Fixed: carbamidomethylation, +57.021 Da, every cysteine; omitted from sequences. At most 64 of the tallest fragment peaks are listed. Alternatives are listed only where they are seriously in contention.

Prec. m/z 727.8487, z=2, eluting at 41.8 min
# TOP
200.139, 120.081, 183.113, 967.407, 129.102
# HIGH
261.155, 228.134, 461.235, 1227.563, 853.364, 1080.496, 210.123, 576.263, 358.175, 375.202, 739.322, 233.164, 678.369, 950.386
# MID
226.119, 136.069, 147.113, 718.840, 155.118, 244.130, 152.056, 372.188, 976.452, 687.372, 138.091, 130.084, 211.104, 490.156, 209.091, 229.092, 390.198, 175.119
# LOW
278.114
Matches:
1. QVFLNNYDAENK (0.99)
Modifications: none | Calculated monoisotopic mass: 1453.6838 Da | Share of listed intensity explained: 78% | Cleavages seen: 10 of 11 | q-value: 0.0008 | Precursor neutral mass: 1453.683 Da | Cleavage: one end was not made by the enzyme
Explained peaks:
- imm(F), 120.081
- y1-H2O, 129.102
- y1-NH3, 130.084
- y1, 147.113
- a2, 200.139
- b2-H2O, 210.123
- b2-NH3, 211.104
- b2, 228.134
- internal NN, 229.092
- y2-NH3, 244.130
- y2, 261.155
- internal NY, 278.114
- b3-NH3, 358.175
- y3-H2O, 372.188
- b3, 375.202
- y3, 390.198
- y4, 461.235
- y5, 576.263
- prec-H2O^2, 718.840
- y6, 739.322
- y7, 853.364
- y8-NH3, 950.386
- y8, 967.407
- b8-H2O, 976.452
- y9, 1080.496
- y10, 1227.563

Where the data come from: Species sampled: Homo sapiens. Proteomic and phosphoproteomic profiling of a panel of AML, esophageal and hepatocellular carcinoma cell lines, each grown in three independent cultures, to train a machine learning model that ranks anti-cancer drugs by efficacy. Runs are basal profiles without drug treatment. Urea lysis, trypsin digestion, Oasis HLB desalting, TiO2 phosphopeptide enrichment; LC-MS/MS on Dionex UltiMate 3000 with Q Exactive Plus, 60 min gradient, data-dependent HCD acquisition. Sample details: material: cancer cell line. Digestion protease: trypsin. The peptides were measured on Q Exactive Plus.